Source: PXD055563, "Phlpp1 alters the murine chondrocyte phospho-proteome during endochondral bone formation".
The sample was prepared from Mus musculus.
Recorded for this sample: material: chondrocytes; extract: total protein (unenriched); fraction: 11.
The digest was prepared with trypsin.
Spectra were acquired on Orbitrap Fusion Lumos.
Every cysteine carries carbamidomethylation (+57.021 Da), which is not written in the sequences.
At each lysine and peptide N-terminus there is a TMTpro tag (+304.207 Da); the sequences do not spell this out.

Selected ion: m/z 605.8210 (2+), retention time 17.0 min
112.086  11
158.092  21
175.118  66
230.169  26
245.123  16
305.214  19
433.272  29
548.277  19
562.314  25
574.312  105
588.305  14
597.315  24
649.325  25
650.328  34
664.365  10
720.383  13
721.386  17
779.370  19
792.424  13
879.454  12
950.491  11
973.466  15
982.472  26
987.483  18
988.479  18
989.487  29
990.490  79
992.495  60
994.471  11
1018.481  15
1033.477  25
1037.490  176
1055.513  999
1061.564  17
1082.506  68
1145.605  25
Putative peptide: QETGASASR - 70% / QEAQSTSR - 20%
Fragment ions (best match): 175.118 = y1, 433.272 = b1, 649.325 = y7, 562.314 = b2, 158.092 = y1-NH3, 305.214 = intact tag, 548.277 = y6, 245.123 = y2-NH3, 720.383 = b4, 112.086 = immonium R-NH3